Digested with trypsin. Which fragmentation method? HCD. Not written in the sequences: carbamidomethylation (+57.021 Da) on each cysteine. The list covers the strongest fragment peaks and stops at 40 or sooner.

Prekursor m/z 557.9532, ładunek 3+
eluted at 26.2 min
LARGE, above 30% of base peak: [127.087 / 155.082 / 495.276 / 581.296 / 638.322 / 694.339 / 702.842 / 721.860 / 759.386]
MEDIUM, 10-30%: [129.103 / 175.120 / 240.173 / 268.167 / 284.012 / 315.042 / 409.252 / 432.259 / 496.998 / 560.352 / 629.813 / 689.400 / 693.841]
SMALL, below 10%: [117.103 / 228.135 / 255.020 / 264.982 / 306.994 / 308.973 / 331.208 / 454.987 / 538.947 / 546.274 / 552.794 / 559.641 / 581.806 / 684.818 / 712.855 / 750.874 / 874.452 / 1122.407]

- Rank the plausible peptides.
  GPLENGDGDKEKTGVR 99%

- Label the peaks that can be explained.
  175.120 = y1+ +R; 331.208 = y3+ +GV; 432.259 = y4+ +T; 560.352 = y5+ +K; 689.400 = y6+ +E; 409.252 = y7++ +K; 495.276 = y9++ +GD; 552.794 = y10++ +D; 581.296 = y11++ +G; 638.322 = y12++ +N; 702.842 = y13++ +E; 759.386 = y14++ +L; 538.947 = y15+++ +P; 155.082 = b2+ +GP; 268.167 = b3+ +L; 629.813 = y12-NH3++; 693.841 = y13-H2O++; 750.874 = y14-NH3++; 127.087 = a2+; 240.173 = a3+; 694.339 = y13-H2O++ isotope